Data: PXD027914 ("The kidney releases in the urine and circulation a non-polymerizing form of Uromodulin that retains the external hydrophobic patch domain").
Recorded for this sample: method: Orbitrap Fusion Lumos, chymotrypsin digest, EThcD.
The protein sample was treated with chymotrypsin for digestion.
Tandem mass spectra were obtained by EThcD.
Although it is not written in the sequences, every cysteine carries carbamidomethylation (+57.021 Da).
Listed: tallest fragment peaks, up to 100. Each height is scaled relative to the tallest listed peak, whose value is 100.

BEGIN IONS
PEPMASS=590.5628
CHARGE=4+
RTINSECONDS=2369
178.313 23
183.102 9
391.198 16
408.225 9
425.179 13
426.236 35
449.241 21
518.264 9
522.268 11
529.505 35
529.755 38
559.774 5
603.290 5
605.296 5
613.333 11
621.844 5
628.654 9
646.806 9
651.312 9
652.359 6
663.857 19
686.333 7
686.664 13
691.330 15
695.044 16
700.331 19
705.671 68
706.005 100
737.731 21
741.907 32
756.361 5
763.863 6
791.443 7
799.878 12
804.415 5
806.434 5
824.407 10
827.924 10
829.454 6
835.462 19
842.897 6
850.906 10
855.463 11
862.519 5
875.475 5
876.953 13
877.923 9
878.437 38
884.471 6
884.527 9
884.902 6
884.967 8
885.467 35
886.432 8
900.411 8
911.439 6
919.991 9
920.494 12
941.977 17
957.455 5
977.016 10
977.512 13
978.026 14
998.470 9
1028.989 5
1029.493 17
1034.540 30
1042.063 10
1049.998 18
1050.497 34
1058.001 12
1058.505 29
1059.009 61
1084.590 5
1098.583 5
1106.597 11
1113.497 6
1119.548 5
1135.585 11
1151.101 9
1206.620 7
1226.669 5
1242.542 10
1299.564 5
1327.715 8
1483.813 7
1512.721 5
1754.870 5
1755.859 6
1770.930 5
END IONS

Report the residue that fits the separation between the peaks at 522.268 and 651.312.
The spacing of 129.044 matches glutamate (E), whose residue mass is 129.043.

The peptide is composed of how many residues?
It contains 19 residues.

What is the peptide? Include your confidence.
YINNEQVRTARPPLREQQF
Confidence in the match: 99%

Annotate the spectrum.
b3 391.198, c3 408.225, b11^3+ 449.241, c4 522.268, z10^2+ 613.333, c5 651.312, c16^3+ 652.359, z11^2+ 663.857, z5 691.330, c18^3+ 737.731, z12^2+ 741.907, z13^2+ 791.443, z6 804.415, c14^2+ 835.462, z14^2+ 855.463, c7 878.437, z15^2+ 919.991, z15^2+ isotope 920.494, z16^2+ 977.016, z16^2+ isotope 977.512, c16^2+ 978.026, c8 1034.540, y18^2+ 1098.583, c9 1135.585, c10 1206.620, z10+H 1226.669, z11+H 1327.715, z12+H 1483.813

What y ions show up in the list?
y18.

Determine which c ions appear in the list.
c3, c4, c5, c7, c8, c9, c10, c14, c16 and c18.

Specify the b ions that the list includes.
b3 and b11.

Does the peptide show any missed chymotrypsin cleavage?
Cleavage was missed after Y1 and L14, for a total of 2.